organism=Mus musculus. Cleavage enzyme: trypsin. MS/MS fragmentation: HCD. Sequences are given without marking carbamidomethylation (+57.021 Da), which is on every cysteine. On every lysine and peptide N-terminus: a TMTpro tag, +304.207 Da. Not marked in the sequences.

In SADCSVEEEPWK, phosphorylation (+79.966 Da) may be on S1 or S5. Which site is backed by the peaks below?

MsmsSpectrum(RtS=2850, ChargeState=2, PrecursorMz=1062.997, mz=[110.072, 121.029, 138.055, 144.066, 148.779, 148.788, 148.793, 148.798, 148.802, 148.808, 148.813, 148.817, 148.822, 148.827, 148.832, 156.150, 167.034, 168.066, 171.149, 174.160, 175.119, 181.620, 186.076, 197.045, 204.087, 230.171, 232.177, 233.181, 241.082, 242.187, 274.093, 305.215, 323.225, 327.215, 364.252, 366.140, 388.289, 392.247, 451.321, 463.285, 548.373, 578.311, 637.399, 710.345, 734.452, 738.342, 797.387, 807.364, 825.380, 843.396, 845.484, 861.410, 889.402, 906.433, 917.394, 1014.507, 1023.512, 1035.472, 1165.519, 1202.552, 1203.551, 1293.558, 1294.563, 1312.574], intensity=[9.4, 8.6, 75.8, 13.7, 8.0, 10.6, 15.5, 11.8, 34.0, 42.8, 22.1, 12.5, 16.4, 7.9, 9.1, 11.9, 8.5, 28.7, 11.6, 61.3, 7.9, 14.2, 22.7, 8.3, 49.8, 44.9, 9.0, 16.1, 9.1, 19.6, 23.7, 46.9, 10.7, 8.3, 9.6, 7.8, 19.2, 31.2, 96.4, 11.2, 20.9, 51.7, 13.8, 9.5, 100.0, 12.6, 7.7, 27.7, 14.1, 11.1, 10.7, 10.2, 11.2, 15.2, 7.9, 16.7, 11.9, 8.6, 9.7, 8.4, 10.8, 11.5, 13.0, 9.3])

site: S5 | peptide: SADCS(ph)VEEEPWK. A fit to b1+ at 392.247, b3+ at 578.311 and b4+ at 738.342 is obtained with S5 and not with S1.

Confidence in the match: 0.99
Labelled peaks: 451.32 -> y1+ +K; 637.40 -> y2+ +W; 734.45 -> y3+ +P; 392.25 -> b1+ +S; 463.29 -> b2+ +A; 578.31 -> b3+ +D; 738.34 -> b4+ +C; 845.48 -> y4-H2O+; 807.36 -> b5-H3PO4+; 906.43 -> b6-H3PO4+; 1035.47 -> b7-H3PO4+; 1293.56 -> b9-H3PO4+; 364.25 -> a1+; 710.35 -> a4+; 305.22 -> cleaved tag; 1294.56 -> b9-H3PO4+ M+1